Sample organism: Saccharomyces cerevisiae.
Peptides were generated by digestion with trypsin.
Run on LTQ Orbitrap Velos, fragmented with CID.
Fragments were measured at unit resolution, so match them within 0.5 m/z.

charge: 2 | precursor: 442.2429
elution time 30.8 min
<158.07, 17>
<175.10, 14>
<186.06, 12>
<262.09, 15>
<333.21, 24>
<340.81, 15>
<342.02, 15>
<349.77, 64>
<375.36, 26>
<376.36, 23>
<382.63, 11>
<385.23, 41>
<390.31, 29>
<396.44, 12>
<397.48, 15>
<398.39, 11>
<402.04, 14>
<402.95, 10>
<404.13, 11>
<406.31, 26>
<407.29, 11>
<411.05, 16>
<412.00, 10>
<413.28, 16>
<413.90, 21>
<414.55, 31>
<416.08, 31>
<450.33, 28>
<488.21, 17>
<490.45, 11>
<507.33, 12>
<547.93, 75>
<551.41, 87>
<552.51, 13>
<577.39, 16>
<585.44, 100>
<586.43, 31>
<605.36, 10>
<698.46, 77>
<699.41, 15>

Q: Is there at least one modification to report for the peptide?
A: No, none.

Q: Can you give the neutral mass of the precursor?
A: Subtract 1.00728 from the m/z and multiply the result by 2: 882.471 Da.

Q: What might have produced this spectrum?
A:
* NAFTFKR (firm)

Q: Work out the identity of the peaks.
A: 158.07 is a(2) or y(1)-NH3 | 175.10 is y(1) | 186.06 is b(2) | 333.21 is b(3) | 349.77 is y(5)++ | 385.23 is y(6)++ | 450.33 is y(3) | 551.41 is y(4) | 552.51 is y(4) isotope | 698.46 is y(5) | 699.41 is y(5) isotope